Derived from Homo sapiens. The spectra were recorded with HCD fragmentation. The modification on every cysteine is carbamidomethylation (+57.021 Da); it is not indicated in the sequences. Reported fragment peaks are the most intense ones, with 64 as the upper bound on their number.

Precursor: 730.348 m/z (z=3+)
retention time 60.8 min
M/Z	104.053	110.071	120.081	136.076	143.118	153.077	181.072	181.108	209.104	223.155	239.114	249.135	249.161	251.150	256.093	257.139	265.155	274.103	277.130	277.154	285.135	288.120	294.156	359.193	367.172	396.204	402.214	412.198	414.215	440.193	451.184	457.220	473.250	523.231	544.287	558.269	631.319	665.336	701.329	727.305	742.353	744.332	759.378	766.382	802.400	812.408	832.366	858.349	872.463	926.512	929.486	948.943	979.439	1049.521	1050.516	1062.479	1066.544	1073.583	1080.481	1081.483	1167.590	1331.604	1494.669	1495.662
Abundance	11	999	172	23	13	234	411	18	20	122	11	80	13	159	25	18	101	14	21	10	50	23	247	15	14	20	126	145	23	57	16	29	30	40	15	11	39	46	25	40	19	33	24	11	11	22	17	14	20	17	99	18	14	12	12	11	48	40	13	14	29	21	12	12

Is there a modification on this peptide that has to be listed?
Reportable modification: yes; carbamylation on the N-terminus.

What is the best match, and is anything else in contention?
[+43.0058]-HLYTADMFTHGIQSAAHFV [near certain]

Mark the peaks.
immonium M: 104.053
immonium H: 110.071
immonium F: 120.081
immonium Y: 136.076
a1: 153.077
b1: 181.072
internal AH-CO: 181.108
internal AH: 209.104
internal TH: 239.114
internal LY-CO: 249.161
internal HF-CO: 257.139
y2: 265.155
internal LY: 277.154
internal HF: 285.135
internal TAD: 288.120
b2: 294.156
internal SAAH: 367.172
y3: 402.214
internal YTAD: 451.184
b3: 457.220
y4: 473.250
y5: 544.287
b4: 558.269
y6: 631.319
y7-NH3: 742.353
b6: 744.332
y7: 759.378
y8: 872.463
y9: 929.486
y10-NH3: 1049.521
y10-NH3 13C: 1050.516
y10: 1066.544
y11: 1167.590

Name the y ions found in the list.
y2, y3, y4, y5, y6, y7, y8, y9, y10 and y11.